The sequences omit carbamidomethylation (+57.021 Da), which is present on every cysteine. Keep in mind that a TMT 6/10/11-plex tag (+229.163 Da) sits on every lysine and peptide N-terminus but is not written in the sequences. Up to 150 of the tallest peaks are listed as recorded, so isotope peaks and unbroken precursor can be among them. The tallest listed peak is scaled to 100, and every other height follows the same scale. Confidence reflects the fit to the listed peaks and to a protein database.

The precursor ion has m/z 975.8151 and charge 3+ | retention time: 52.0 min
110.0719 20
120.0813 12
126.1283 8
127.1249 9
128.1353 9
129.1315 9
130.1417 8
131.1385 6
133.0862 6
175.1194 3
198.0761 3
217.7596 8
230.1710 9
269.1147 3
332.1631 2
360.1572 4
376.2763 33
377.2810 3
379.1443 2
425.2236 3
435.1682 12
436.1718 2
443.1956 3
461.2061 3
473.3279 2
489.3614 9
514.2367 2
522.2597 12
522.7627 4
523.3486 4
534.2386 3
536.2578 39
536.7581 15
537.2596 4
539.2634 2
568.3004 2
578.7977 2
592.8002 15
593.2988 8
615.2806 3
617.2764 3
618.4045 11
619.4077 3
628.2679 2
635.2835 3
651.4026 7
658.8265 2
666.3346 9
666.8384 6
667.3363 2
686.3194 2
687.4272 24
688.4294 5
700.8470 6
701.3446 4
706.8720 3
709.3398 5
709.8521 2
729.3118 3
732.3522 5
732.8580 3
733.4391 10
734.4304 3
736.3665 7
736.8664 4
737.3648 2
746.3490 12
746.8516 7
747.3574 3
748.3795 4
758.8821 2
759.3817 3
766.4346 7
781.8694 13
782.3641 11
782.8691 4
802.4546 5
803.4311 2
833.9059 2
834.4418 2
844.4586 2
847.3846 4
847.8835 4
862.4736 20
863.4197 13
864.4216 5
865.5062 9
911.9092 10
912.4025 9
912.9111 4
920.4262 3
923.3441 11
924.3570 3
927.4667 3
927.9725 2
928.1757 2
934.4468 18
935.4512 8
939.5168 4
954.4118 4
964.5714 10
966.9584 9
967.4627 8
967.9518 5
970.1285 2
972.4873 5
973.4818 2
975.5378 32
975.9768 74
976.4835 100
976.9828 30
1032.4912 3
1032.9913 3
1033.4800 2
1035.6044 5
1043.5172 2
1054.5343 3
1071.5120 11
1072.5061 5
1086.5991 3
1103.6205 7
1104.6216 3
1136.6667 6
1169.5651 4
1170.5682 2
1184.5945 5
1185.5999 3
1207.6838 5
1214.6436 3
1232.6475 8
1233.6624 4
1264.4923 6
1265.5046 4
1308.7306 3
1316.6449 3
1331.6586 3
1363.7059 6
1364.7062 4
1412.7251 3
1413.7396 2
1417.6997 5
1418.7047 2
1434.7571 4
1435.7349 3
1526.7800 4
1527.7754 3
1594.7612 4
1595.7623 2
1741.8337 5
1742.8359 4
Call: FQQDDAHIFCAMEQIEDEIK
ID confidence: 0.99
Modified residues: only the fixed ones
Elemental formula: C122[13C]8H199N29[15N]2O41S2
Theoretical neutral mass: 2924.4090 Da
Precursor error: +4.9 ppm
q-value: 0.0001
Interpreted peaks: 376.2763 y1+, 489.3614 y2+, 618.4045 y3+, 733.4391 y4+, 862.4736 y5+, 1103.6205 y7+, 1232.6475 y8+, 1363.7059 y9+, 1434.7571 y10+, 1594.7612 y11+, 1741.8337 y12+, 748.3795 b4+, 863.4197 b5+, 934.4468 b6+, 1071.5120 b7+, 536.2578 b7++, 1184.5945 b8+, 592.8002 b8++, 1331.6586 b9+, 666.3346 b9++, 746.3490 b10++, 781.8694 b11++, 847.3846 b12++, 911.9092 b13++, 1032.4912 b15++, 844.4586 y5-H2O+, 1086.5991 y7-NH3+, 1214.6436 y8-H2O+, 1417.6997 y10-NH3+, 1043.5172 a7+, 970.1285 parent-NH3+++, 379.1443 int FCA, 110.0719 imm(H), 120.0813 imm(F), 230.1710 whole tag, 126.1283 tag reporter, 127.1249 tag reporter, 128.1353 tag reporter, 129.1315 tag reporter, 130.1417 tag reporter, 131.1385 tag reporter, 377.2810 y1+ isotope, 536.7581 b7++ isotope, 537.2596 b7++ 2nd isotope, 593.2988 b8++ isotope, 619.4077 y3+ isotope, 666.8384 b9++ isotope, 667.3363 b9++ 2nd isotope, 746.8516 b10++ isotope, 747.3574 b10++ 2nd isotope, 782.3641 b11++ isotope, 782.8691 b11++ 2nd isotope, 847.8835 b12++ isotope, 864.4216 b5+ isotope, 935.4512 b6+ isotope, 1032.9913 b15++ isotope, 1072.5061 b7+ isotope, 1104.6216 y7+ isotope, 1185.5999 b8+ isotope, 1364.7062 y9+ isotope, 1418.7047 y10-NH3+ isotope, 1595.7623 y11+ isotope, 1742.8359 y12+ isotope

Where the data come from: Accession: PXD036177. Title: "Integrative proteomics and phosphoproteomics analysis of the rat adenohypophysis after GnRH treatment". The sample analysed here came from Rattus norvegicus. Sample details: material: adenohypophysis; multiplexed conditions: negative control and GnRH (gonadorelin) treated. Proteins were subjected to digestion with trypsin. The peptide ions were fragmented by HCD; the mass spectrometer was Q Exactive HF.